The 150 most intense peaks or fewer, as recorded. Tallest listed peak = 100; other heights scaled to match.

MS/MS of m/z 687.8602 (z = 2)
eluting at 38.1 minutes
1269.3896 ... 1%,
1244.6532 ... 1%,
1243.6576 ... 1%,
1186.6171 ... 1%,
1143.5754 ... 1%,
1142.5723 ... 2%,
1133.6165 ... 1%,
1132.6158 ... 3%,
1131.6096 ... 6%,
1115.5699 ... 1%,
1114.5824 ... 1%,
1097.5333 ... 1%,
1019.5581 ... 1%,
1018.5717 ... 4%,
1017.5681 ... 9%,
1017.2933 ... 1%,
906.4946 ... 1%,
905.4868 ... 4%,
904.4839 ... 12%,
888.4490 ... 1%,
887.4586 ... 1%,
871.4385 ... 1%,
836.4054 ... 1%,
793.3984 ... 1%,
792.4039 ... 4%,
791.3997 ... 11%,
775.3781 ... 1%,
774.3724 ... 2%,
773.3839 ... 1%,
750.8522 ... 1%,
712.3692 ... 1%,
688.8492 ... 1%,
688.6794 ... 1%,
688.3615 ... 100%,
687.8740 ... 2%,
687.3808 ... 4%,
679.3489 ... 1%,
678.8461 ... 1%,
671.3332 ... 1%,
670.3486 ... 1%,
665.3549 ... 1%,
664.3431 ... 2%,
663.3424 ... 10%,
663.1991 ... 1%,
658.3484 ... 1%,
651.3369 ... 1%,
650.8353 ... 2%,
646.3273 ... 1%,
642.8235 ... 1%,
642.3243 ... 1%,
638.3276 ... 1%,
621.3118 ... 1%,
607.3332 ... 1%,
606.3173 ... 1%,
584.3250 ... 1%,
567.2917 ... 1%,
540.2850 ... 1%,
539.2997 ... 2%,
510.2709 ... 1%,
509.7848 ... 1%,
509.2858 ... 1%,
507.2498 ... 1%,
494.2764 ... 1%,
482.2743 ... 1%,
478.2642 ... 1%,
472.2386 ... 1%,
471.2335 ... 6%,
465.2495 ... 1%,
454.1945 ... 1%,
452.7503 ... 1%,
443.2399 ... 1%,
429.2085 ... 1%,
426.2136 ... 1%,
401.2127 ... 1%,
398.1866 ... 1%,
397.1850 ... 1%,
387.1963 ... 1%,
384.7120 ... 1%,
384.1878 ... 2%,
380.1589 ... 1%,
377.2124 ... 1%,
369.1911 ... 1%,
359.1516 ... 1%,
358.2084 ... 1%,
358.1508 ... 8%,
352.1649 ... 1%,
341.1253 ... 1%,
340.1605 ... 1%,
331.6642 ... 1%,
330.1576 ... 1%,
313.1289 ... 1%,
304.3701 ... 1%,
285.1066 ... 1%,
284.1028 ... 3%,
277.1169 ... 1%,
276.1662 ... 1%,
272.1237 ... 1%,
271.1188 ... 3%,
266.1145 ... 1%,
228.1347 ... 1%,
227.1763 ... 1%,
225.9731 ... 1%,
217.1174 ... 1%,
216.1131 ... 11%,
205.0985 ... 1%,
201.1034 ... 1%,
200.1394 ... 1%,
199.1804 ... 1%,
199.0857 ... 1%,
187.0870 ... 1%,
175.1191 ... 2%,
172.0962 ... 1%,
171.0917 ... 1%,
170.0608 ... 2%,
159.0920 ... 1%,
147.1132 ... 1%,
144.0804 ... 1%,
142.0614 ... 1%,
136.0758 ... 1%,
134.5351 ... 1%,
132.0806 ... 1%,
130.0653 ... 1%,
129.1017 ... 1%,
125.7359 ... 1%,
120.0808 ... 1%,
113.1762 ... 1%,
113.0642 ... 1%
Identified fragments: 175.1191 -> y1 +R | 276.1662 -> y2 +T | 377.2124 -> y3 +T | 478.2642 -> y4 +T | 606.3173 -> y5 +Q | 663.3424 -> y6 +G | 791.3997 -> y7 +Q | 904.4839 -> y8 +L | 452.7503 -> y8++ | 1017.5681 -> y9 +L | 509.2858 -> y9++ | 1131.6096 -> y10 +N | 358.1508 -> b2 +[Carbamidomethyl]-WN | 471.2335 -> b3 +L | 584.3250 -> b4 +L | 712.3692 -> b5 +Q | 773.3839 -> y7-H2O | 774.3724 -> y7-NH3 | 387.1963 -> y7-H2O++ | 887.4586 -> y8-NH3 | 1114.5824 -> y10-NH3 | 341.1253 -> b2-NH3 | 567.2917 -> b4-NH3 | 216.1131 -> a1 | 330.1576 -> a2 | 443.2399 -> a3 | 678.8461 -> precursor-H2O++ | 679.3489 -> precursor-NH3++ | 199.1804 -> int(LL-CO) | 200.1394 -> int(NL-CO) | 227.1763 -> int(LL) | 228.1347 -> int(NL) | 159.0920 -> immonium W | 217.1174 -> a1 isotope | 359.1516 -> b2 isotope | 472.2386 -> b3 isotope | 509.7848 -> y9++ isotope | 664.3431 -> y6 isotope | 775.3781 -> y7-NH3 isotope | 792.4039 -> y7 isotope | 905.4868 -> y8 isotope | 906.4946 -> y8 2nd isotope | 1018.5717 -> y9 isotope | 1132.6158 -> y10 isotope | 1133.6165 -> y10 2nd isotope
Candidates:
1) [Carbamidomethyl]-WNLLQGQTTTR	90%
Formula: C59H95N19O19
Mass error: +0.5 ppm
Cleavages seen: 10 of 10
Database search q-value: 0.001
Precursor neutral mass: 1373.706 Da
Order not fixed by the main ion series: none

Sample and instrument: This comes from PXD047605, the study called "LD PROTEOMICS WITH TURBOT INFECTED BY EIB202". Organism: Scophthalmus maximus. Recorded for this sample: material: liver lipid droplets; time: 48 hours post-injection; treatment: PBS injection (control). The proteins underwent trypsin digestion. Peptides were fragmented with HCD and the spectra were recorded on Q Exactive HF.